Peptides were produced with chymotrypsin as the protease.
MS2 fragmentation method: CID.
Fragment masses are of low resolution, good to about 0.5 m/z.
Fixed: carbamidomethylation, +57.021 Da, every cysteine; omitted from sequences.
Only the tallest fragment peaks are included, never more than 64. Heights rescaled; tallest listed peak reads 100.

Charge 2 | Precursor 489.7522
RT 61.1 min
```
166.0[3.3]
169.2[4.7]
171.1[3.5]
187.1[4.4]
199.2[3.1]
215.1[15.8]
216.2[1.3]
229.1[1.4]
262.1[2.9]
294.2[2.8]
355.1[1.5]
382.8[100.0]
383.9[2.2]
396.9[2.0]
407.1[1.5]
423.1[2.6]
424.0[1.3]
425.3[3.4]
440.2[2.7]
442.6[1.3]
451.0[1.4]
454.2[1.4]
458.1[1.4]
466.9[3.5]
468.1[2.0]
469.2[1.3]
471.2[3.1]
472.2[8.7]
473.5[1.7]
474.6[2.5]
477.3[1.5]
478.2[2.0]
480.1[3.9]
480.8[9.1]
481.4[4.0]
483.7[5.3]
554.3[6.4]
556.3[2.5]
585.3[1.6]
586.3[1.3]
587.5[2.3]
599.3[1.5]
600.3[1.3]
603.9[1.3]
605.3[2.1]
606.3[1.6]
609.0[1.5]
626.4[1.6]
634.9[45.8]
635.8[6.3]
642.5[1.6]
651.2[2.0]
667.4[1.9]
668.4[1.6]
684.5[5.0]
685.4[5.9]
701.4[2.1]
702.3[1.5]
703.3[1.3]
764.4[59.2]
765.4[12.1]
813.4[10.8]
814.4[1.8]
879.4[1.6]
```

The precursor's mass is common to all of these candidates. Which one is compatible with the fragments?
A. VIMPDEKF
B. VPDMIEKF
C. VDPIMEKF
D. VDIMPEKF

Answer: C
The number of matched b and y ions is 11 for A, 10 for B, 15 for C and 13 for D.

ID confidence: 0.99
Marked peaks: 166.0 (y1 +F) | 423.1 (y3 +EK) | 554.3 (y4 +M) | 764.4 (y6 +PI) | 382.8 (y6²⁺) | 440.2 (y7²⁺ +D) | 215.1 (b2 +VD) | 425.3 (b4 +PI) | 556.3 (b5 +M) | 685.4 (b6 +E) | 813.4 (b7 +K) | 187.1 (a2) | 480.8 (precursor-H2O²⁺) | 765.4 (y6 isotope) | 814.4 (b7 isotope)